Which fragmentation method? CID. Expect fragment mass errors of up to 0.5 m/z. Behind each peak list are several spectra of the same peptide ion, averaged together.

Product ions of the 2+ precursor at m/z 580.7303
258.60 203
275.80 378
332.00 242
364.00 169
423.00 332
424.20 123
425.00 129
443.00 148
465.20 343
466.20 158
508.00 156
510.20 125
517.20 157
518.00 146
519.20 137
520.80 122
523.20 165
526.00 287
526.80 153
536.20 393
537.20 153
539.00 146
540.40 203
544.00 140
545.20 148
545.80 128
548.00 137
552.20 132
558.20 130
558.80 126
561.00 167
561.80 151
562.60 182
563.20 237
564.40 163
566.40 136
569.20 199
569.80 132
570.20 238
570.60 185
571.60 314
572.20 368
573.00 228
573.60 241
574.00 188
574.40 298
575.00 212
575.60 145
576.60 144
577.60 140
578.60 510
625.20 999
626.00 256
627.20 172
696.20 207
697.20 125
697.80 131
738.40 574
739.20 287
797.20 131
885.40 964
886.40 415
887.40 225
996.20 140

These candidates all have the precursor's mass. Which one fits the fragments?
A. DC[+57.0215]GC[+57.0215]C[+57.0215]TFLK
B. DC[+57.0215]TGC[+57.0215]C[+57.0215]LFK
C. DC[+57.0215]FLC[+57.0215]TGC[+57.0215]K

C, that is, DC[+57.0215]FLC[+57.0215]TGC[+57.0215]K. Number of matched b and y ions: 5 for A, 5 for B and 12 for C.

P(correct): 99%
Fragment matches: 625.20 [y5], 885.40 [y7], 738.40 [y6], 886.40 [y7 isotope], 536.20 [b4], 465.20 [y4], 423.00 [b3], 571.60 [precursor-H2O++], 696.20 [b5], 364.00 [y3], 523.20 [y8++], 537.20 [b4 isotope], 797.20 [b6]